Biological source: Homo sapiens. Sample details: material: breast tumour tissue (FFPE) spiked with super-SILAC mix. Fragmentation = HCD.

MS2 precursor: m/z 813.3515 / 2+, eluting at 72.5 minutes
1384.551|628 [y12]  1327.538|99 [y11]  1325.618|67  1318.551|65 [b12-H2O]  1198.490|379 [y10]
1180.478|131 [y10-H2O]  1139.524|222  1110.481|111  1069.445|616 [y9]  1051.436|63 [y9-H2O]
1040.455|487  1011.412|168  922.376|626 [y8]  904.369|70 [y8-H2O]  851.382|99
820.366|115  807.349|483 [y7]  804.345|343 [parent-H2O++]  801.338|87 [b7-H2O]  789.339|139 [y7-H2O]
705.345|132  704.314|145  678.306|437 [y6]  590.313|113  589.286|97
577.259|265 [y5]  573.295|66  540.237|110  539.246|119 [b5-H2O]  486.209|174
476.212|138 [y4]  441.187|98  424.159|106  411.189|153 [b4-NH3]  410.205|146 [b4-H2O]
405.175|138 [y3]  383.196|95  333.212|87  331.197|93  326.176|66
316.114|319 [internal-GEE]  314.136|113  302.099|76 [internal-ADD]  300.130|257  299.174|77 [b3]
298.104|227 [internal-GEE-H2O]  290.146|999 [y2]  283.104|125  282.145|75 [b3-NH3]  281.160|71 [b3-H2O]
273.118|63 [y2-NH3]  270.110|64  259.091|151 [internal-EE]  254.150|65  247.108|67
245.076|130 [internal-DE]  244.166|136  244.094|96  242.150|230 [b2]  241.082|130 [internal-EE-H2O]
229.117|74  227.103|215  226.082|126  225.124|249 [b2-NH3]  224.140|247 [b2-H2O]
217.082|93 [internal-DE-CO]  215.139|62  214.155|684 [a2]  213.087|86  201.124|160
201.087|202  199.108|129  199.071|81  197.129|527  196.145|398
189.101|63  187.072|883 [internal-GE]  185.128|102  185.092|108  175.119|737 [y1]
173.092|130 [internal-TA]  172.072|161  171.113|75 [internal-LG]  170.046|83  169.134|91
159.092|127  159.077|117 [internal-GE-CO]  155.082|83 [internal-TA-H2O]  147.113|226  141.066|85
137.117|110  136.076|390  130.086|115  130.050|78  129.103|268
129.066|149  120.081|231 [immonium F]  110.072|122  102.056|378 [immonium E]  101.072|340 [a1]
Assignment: QLGEEFDETTADDR [99%]
Elemental formula: C66H100N18O30
Precursor mass error: +2.0 ppm
Matched intensity: 60%
Protein: Fatty acid-binding protein, brain (FABP7, O15540)
Location: 66-79
Species: Homo sapiens
Neutral mass: 1624.688 Da
Order not shown by the fragments: Q1-L2